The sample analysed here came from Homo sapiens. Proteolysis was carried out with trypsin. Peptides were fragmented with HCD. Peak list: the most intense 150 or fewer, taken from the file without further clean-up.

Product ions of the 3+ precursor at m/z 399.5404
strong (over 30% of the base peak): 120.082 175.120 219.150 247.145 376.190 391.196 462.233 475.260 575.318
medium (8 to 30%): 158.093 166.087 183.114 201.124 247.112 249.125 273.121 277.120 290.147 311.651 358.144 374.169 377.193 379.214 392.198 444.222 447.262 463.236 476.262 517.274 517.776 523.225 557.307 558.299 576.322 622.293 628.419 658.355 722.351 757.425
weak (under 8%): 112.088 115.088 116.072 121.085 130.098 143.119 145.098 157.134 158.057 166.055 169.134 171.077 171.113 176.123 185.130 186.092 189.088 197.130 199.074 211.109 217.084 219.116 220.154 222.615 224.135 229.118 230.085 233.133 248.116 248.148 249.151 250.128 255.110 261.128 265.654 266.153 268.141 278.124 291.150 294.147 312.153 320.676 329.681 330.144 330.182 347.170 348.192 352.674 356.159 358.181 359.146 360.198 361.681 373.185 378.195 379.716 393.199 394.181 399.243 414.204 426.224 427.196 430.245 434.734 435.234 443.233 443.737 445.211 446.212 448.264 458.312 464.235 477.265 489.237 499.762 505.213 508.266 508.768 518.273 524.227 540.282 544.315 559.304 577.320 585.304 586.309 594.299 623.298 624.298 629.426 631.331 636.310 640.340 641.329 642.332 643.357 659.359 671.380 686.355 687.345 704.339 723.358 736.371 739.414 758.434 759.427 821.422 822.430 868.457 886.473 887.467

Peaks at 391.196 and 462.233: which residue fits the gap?
The gap comes to 71.037. The residue that fits is alanine (A), residue mass 71.037.

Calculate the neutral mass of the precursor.
1195.599 Da [(m/z − 1.00728) × 3].

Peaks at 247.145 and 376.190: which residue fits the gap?
The spacing comes out at 129.045. That corresponds to glutamate (E), residue mass 129.043.

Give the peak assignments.
ion	m/z
y1+ +R	175.120
y2+ +D	290.147
y3+ +T	391.196
y4+ +A	462.233
y5+ +L	575.318
y6+ +M(ox)	722.351
y6++	361.681
y7+ +V	821.422
b2+ +VF	247.145
b3+ +E	376.190
b4+ +V	475.260
b5+ +M(ox)	622.293
y1-NH3+	158.093
y2-NH3+	273.121
y3-H2O+	373.185
y3-NH3+	374.169
y4-H2O+	444.222
y4-NH3+	445.211
y4-H2O++	222.615
y5-H2O+	557.307
y6-CH4SO+	658.355
y6-H2O+	704.339
y6-CH4SO++	329.681
y6-H2O++	352.674
y7-CH4SO+	757.425
y8-CH4SO+	886.473
b3-H2O+	358.181
b5-CH4SO+	558.299
b6-CH4SO+	671.380
a2+	219.150
a3+	348.192
a4+	447.262
a5+	594.299
internal LA-CO	157.134
internal LA	185.130
internal TD-CO	189.088
internal TD-H2O	199.074
internal EV-CO	201.124
internal EV-H2O	211.109
internal TD	217.084
internal VM(ox)-CO	219.116
internal EV	229.118
internal M(ox)L-CO	233.133
internal VM(ox)	247.112
internal FE-CO	249.125
internal M(ox)L	261.128
internal FE	277.120
internal VM(ox)L	360.198
internal EVM(ox)L	489.237
internal FEVM(ox)	523.225
Imm-R-NH3	112.088
Imm-F	120.082
Imm-F isotope	121.085
y1+ isotope	176.123
a2+ isotope	220.154
internal VM(ox) isotope	248.116
b2+ isotope	248.148
b2+ 2nd isotope	249.151
internal FE-CO isotope	250.128
internal FE isotope	278.124
y2+ isotope	291.150
y6-CH4SO++ isotope	330.182
b3+ isotope	377.193
b3+ 2nd isotope	378.195
y3+ isotope	392.198
y3+ 2nd isotope	393.199
y4-NH3+ isotope	446.212
a4+ isotope	448.264
y4+ isotope	463.236
y4+ 2nd isotope	464.235
b4+ isotope	476.262
b4+ 2nd isotope	477.265
internal FEVM(ox) isotope	524.227
b5-CH4SO+ isotope	559.304
y5+ isotope	576.322
b5+ isotope	623.298
b5+ 2nd isotope	624.298
y6-CH4SO+ isotope	659.359
y6+ isotope	723.358
y7-CH4SO+ isotope	758.434
y7+ isotope	822.430

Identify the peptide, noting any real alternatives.
VFEVM(ox)LATDR [confident]

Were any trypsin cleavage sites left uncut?
None.

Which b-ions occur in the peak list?
b2, b3, b4 and b5.